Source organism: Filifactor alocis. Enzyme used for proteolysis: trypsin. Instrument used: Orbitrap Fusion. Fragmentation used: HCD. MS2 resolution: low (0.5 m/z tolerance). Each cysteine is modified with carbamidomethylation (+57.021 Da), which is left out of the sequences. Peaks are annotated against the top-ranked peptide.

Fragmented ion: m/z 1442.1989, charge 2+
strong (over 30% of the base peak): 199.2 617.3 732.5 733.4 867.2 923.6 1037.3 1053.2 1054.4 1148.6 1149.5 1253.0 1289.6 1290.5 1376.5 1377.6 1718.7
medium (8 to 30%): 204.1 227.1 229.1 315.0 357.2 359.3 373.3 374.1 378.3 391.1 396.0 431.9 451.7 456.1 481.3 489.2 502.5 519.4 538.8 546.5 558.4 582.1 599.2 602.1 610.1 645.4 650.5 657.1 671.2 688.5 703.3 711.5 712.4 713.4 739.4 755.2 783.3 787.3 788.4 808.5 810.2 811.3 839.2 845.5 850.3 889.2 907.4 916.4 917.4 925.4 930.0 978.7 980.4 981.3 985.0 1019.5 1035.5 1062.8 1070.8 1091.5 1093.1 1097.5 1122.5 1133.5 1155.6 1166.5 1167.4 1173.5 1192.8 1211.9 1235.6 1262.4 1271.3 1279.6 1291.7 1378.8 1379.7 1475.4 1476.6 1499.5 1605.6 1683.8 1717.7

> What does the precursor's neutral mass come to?
Neutral mass: 2882.383 Da; formula: (m/z − 1.00728) × 2.

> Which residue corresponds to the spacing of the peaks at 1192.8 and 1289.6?
Subtraction gives 96.8, which matches the residue mass of proline (P) (97.1).

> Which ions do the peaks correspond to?
204.1 (y2), 357.2 (y4-NH3), 374.1 (y4), 489.2 (y5), 599.2 (y6-H2O), 610.1 (b5), 617.3 (y6), 732.5 (y7), 733.4 (y7 M+1), 739.4 (b6), 810.2 (b7), 845.5 (y8), 907.4 (b8-NH3), 916.4 (y9), 1035.5 (b9-H2O), 1037.3 (y19++), 1053.2 (b9), 1054.4 (b9 M+1), 1148.6 (b10-H2O), 1149.5 (b10-NH3), 1166.5 (b10), 1167.4 (b10 M+1), 1192.8 (y11), 1279.6 (b11), 1289.6 (y12), 1290.5 (y12 M+1), 1376.5 (y13), 1377.6 (y13 M+1), 1717.7 (y16)

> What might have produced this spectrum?
FLGEYEANEILEVSPFEAIDQDGIGK
Match probability: 99%

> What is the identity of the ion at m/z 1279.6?
m/z 1279.6 represents b11, namely the first 11 residues (FLGEYEANEIL), charge 1+.